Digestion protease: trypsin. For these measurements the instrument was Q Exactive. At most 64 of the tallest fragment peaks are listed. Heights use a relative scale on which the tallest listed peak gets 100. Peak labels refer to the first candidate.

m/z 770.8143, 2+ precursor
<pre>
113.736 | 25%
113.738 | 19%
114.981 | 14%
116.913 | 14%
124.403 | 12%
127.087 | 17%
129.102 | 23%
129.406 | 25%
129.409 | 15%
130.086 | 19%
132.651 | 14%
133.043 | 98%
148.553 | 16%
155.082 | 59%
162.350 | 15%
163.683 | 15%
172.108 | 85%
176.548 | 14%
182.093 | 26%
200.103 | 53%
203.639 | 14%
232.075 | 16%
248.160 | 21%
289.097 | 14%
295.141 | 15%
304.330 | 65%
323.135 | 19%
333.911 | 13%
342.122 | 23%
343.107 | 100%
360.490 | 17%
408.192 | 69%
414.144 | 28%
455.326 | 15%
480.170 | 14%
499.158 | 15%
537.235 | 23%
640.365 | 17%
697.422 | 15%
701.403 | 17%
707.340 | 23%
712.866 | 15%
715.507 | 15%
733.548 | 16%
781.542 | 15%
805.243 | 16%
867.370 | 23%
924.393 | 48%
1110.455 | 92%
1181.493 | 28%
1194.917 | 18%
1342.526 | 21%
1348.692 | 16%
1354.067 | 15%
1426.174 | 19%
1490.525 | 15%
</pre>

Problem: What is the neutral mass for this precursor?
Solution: First m/z − 1.00728, then × 2: 1539.614 Da.

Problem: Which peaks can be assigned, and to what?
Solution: [(248.160, "y2"), (408.192, "y3"), (537.235, "y4"), (707.340, "y6"), (867.370, "y7"), (924.393, "y8"), (1110.455, "y10"), (1181.493, "y11"), (200.103, "b2"), (129.102, "y1-H2O"), (130.086, "y1-NH3"), (182.093, "b2-H2O"), (342.122, "b3-H2O"), (343.107, "b3-NH3"), (414.144, "b4-NH3"), (172.108, "a2"), (232.075, "internal AC(cam)"), (289.097, "internal C(cam)AG"), (133.043, "imm(C(cam))")]

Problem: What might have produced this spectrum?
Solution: QAC(cam)AGEGC(cam)GLEC(cam)TK
Estimated confidence: 0.99
Other candidates: none close

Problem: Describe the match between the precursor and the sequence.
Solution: The expected m/z is 770.8131, making the error +1.6 ppm.

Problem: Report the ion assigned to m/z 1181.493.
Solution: Assignment for m/z 1181.493: y11, i.e. the last 11 residues (AGEGCGLECTK), charge 1+.

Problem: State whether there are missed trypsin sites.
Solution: Zero.

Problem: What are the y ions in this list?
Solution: y2, y3, y4, y6, y7, y8, y10 and y11.